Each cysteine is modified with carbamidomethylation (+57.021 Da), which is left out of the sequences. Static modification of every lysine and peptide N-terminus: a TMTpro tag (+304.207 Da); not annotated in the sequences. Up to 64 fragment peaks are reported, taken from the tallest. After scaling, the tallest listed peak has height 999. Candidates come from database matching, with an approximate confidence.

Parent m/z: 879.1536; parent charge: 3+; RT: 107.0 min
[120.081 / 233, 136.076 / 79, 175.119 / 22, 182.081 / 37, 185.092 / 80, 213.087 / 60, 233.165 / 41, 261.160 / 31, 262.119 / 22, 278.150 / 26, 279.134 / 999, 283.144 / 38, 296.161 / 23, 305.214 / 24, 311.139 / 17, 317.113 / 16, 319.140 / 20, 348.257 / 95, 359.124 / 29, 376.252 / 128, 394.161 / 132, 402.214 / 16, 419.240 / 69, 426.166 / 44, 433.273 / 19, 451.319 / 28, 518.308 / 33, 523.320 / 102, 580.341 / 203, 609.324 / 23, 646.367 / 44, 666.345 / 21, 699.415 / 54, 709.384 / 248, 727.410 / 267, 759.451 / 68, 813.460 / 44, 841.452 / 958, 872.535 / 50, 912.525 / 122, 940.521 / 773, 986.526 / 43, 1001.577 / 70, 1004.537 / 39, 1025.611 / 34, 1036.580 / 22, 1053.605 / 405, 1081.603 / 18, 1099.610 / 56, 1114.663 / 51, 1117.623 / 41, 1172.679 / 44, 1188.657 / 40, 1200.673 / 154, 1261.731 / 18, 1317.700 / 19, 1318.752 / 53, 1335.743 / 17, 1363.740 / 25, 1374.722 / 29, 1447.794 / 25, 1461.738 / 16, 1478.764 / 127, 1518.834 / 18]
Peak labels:
| m/z | ion |
|---|---|
| 175.119 | y1+ |
| 419.240 | y3+ |
| 518.308 | y4+ |
| 646.367 | y5+ |
| 759.451 | y6+ |
| 872.535 | y7+ |
| 1001.577 | y8+ |
| 1114.663 | y9+ |
| 1261.731 | y10+ |
| 1318.752 | y11+ |
| 1447.794 | y12+ |
| 1518.834 | y13+ |
| 433.273 | b1+ |
| 580.341 | b2+ |
| 709.384 | b3+ |
| 1004.537 | b6+ |
| 1117.623 | b7+ |
| 1188.657 | b8+ |
| 1317.700 | b9+ |
| 1374.722 | b10+ |
| 402.214 | y3-NH3+ |
| 986.526 | b6-H2O+ |
| 1099.610 | b7-H2O+ |
| 278.150 | int PPT-H2O |
| 296.161 | int PPT |
| 609.324 | int PPTLAE |
| 120.081 | imm F |
| 305.214 | intact tag |
Proposed sequence: QFEPPTLAEGFLEILQVPFR
Reliability: confident, 99%
Could also be: none
Modifications: only the fixed ones
Precursor error: +0.3 ppm
Share of listed intensity explained: 24%
Bond coverage: 16 of 19
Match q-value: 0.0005
Protein match: Polynucleotide kinase 3'-phosphatase (Pnkp, A0A0G2JUH4)
Location: 487-506
Neutral mass: 2634.439 Da
Order not shown by the fragments: P4-T6, P18-F19

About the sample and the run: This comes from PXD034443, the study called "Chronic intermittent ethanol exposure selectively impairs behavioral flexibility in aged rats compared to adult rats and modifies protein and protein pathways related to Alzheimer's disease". Biological source: Rattus norvegicus. Sample conditions: material: hippocampus; time: aged (70 weeks old at start); tmt mix: ethanol gavage and water gavage rats; fraction: 5. The digesting enzyme was trypsin. Analysis was carried out on Q Exactive HF.